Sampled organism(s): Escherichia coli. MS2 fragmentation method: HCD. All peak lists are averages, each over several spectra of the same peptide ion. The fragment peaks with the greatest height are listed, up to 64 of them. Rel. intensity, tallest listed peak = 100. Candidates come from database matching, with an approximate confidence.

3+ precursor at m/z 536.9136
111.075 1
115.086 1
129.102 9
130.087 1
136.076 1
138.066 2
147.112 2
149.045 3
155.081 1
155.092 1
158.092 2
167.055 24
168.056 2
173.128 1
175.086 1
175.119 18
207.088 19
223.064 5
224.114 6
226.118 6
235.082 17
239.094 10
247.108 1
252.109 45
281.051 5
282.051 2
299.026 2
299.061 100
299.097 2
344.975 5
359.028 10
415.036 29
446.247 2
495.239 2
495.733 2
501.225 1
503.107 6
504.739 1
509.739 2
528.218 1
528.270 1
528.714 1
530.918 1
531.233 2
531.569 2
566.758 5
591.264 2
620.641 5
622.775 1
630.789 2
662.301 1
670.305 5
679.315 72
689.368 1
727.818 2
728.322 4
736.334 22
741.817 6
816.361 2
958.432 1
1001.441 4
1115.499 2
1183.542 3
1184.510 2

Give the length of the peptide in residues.
13 amino acid residues.

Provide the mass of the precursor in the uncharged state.
1607.719 Da, i.e. (m/z − 1.00728) × 3.

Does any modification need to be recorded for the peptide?
Yes. Modification list: oxidation on D10.

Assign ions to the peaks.
y(1) +R: 175.119
y(3) +RD: 446.247
y(8)^2+: 509.739
y(9)^2+ +N: 566.758
y(10)^2+ +Q: 630.789
y(11)^2+ +P: 679.315
y(12)^2+ +N: 736.334
b(2) +HN: 252.109
b(3)^2+ +P: 175.086
b(5) +QN: 591.264
y(1)-NH3: 158.092
y(8)-NH3: 1001.441
y(8)-NH3^2+: 501.225
y(12)-NH3^2+: 727.818
b(2)-NH3: 235.082
b(6)-H2O: 670.305
a(2): 224.114
precursor-NH3^3+: 531.233
internal-PQ: 226.118
precursor-NH3^3+ iso1: 531.569

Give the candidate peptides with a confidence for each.
HNPQNPSWAD[Oxidation]RDR, 0.99

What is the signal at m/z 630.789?
The m/z 630.789 peak is y(10)^2+, meaning the last 10 residues (QNPSWADRDR), charge 2+.

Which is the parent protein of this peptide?
Transketolase 1 (tktA, P27302), residues 47 to 59.

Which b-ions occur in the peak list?
b2, b3 and b5.